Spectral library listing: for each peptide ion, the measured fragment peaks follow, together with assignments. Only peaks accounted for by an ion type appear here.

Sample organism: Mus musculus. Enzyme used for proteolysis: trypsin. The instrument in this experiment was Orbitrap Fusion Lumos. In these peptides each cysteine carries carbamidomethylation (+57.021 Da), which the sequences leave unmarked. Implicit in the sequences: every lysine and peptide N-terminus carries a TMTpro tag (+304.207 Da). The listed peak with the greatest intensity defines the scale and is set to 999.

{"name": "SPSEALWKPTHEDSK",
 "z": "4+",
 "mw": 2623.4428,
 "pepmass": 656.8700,
 "peakList": {"102.056": [204, "Imm-E"], "110.072": [999, "Imm-H"], "159.093": [873, "Imm-W"], "305.216": [769, "tag ion"], "385.171": [178, "PSEA internal"], "392.248": [665, "b1"], "451.320": [434, "y1"], "460.248": [254, "y5^2+"], "461.309": [427, "a2"], "538.352": [550, "y2"], "559.299": [191, "y7^2+"], "653.383": [462, "y3"], "705.382": [611, "b4"], "754.445": [661, "b8^2+"], "775.442": [179, "y8^2+"], "776.410": [884, "b5"], "782.427": [653, "y4"], "868.493": [183, "y9^2+"], "889.501": [647, "b6"], "1020.532": [213, "y6"], "1117.588": [527, "y7"]}}
Estimated probability: 0.99

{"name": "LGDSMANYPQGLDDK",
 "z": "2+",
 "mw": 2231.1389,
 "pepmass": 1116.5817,
 "peakList": {"136.077": [48, "Imm-Y"], "226.120": [76, "PQ internal"], "283.141": [74, "PQG internal"], "305.216": [390, "tag ion"], "390.304": [206, "a1"], "418.301": [437, "b1"], "451.322": [615, "y1"], "475.322": [100, "b2"], "511.256": [109, "PQGLD internal"], "566.350": [452, "y2"], "590.349": [685, "b3"], "626.280": [136, "PQGLDD internal"], "649.389": [59, "a4"], "677.381": [426, "b4"], "681.378": [276, "y3"], "780.426": [204, "a5"], "790.412": [83, "b5-18"], "794.462": [108, "y4"], "808.423": [470, "b5"], "851.480": [537, "y5"], "879.460": [469, "b6"], "962.512": [100, "y6-17"], "965.510": [156, "a7"], "979.538": [64, "y6"], "993.503": [874, "b7"], "1058.588": [82, "y7-18"], "1076.596": [999, "y7"], "1128.572": [316, "a8"], "1138.565": [47, "b8-18"], "1156.566": [439, "b8"], "1239.655": [144, "y8"], "1353.710": [73, "y9"]}}
Estimated probability: 0.99

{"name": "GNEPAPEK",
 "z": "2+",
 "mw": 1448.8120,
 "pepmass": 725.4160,
 "peakList": {"305.215": [145, "tag ion"], "362.236": [111, "b1"], "451.323": [287, "y1"], "476.281": [138, "b2"], "577.326": [275, "a3"], "605.327": [454, "b3"], "677.418": [999, "y3"], "702.377": [162, "b4"], "745.418": [169, "a5"], "748.460": [68, "y4"], "773.412": [335, "b5"], "845.511": [371, "y5"], "974.544": [52, "y6"]}}
Estimated probability: 0.99

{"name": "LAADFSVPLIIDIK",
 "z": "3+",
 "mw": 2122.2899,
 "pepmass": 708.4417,
 "peakList": {"120.081": [552, "Imm-F"], "183.150": [654, "PL-28 internal"], "211.145": [837, "PL internal"], "305.216": [166, "tag ion"], "324.229": [240, "PLI internal"], "390.305": [102, "a1"], "418.301": [253, "b1"], "451.321": [886, "y1"], "489.339": [256, "b2"], "560.373": [329, "b3"], "564.405": [492, "y2"], "675.402": [999, "b4"], "679.434": [649, "y3"], "792.512": [433, "y4"], "822.472": [249, "b5"], "891.495": [904, "b6-18"], "905.609": [189, "y5"], "909.499": [557, "b6"], "980.574": [104, "a7"], "990.562": [244, "b7-18"], "1008.564": [388, "b7"]}}
Estimated probability: 0.99